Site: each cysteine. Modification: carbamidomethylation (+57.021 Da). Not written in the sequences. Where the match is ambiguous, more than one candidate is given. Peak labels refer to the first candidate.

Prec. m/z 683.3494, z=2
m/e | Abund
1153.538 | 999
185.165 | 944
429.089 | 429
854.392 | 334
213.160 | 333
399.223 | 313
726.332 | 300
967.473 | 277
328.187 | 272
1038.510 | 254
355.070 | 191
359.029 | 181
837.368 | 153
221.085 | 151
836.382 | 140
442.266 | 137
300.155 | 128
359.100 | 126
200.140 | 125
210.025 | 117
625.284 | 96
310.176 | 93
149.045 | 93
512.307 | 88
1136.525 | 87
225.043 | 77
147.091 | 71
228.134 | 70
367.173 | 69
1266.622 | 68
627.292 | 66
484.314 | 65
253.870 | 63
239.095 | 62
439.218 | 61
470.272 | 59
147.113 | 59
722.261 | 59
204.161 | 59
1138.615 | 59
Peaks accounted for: 147.113 is y(1) | 310.176 is y(2) | 439.218 is y(3) | 625.284 is y(5) | 726.332 is y(6) | 854.392 is y(7) | 967.473 is y(8) | 1038.510 is y(9) | 1153.538 is y(10) | 1266.622 is y(11) | 213.160 is b(2) | 328.187 is b(3) | 399.223 is b(4) | 512.307 is b(5) | 836.382 is y(7)-H2O | 837.368 is y(7)-NH3 | 185.165 is a(2) | 484.314 is a(5) | 300.155 is int. IDA
Call: VIDALQTADEYK
Assignment confidence: secure, 99%
Modified residues: none | Elemental formula: C60H96N14O22 | Theoretical neutral mass: 1364.6824 Da | Share of listed intensity explained: 68% | Bonds covered: 10 of 11 | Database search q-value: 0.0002 | Protein: Peroxiredoxin (cbdbA1669, A0A916KNC7) | Location: 158-169 | Organism: Dehalococcoides mccartyi | Neutral mass: 1364.684 Da | Residues the ladder does not order: A8-D9

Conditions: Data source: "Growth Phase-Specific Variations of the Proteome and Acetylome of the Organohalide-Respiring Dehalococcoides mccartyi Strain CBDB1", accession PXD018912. The specimen is from Dehalococcoides mccartyi CBDB1. Sample conditions: strain: CBDB1; material: cells; medium: carbonate-buffered synthetic medium with acetate, hydrogen and 1,2,3-trichlorobenzene. The digestion used trypsin.